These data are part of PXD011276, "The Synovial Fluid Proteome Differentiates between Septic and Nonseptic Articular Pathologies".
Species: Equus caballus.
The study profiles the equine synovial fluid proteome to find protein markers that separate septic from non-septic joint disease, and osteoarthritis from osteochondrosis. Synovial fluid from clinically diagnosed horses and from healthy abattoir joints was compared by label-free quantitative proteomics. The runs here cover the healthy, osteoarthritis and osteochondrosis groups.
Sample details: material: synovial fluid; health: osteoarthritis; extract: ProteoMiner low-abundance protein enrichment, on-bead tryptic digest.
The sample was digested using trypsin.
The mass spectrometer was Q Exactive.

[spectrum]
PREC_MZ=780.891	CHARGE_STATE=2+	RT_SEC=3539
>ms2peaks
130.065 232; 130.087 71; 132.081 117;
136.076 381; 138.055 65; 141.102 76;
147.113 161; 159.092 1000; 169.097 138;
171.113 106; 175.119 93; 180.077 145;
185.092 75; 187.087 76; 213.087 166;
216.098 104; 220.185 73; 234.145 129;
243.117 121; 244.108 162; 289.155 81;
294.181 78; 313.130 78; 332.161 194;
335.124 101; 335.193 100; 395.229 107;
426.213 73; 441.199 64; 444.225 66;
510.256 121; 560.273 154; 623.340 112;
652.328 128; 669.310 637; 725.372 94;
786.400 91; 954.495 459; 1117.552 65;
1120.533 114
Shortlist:
  IGWSYPAYLDTFK - 99%
PTMs: none
Formula: C77H105N15O20
Matched intensity: 56%
Backbone bonds with an ion: 9 of 12
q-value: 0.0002
Measured neutral mass: 1559.767 Da
Fragment matches: y1-17 130.087, imm(Y) 136.076, internal PA-28 141.102, y1 147.113, imm(W) 159.092, internal PA 169.097, b2 171.113, internal GW 244.108, y2 294.181, internal YPA 332.161, y3 395.229, b4-18 426.213, b4 444.225, y4 510.256, internal PAYLD 560.273, y5 623.340, y6 786.400, y8 954.495, y9 1117.552